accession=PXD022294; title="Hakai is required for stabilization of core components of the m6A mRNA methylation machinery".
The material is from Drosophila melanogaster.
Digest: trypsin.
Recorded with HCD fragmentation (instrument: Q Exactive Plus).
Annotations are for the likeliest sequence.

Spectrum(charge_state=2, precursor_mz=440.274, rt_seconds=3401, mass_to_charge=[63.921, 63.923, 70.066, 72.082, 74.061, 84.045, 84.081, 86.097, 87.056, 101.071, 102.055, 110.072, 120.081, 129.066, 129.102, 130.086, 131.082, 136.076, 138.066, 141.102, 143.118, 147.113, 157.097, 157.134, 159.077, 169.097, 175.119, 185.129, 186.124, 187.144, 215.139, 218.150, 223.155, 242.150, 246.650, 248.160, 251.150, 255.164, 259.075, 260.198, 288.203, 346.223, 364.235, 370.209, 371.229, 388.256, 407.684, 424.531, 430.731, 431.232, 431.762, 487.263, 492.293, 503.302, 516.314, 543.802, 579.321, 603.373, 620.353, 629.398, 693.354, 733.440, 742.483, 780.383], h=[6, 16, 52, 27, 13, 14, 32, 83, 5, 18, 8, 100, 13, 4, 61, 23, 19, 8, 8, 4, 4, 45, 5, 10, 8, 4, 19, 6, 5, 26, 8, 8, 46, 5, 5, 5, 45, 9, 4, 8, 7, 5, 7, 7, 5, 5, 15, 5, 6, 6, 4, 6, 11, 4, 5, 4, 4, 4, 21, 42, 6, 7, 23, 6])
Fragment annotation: Imm-H = 110.072, Imm-L/I = 86.097, y1-H2O = 129.102, a2 = 223.155, y1 = 147.113, b2 = 251.150, y5 = 629.398, Imm-K-NH3 = 84.081, y1-NH3 = 130.086, y6 = 742.483, b5 = 620.353, Imm-Q = 101.071, Imm-Q-NH3 = 84.045, b4 = 492.293, y2 = 260.198, b6 = 733.440, int(LQQ) = 370.209, b3 = 364.235, y3-NH3 = 371.229, y3 = 388.256, b3-H2O = 346.223, int(LQ) = 242.150, y4 = 516.314, b4++ = 246.650, precursor-NH3++ = 431.762
Peptide call: HLLQQLK - very high
Modifications: none
Formula: C40H70N12O10
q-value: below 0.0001
Observed mass: 878.533 Da
Residues the ladder does not order: none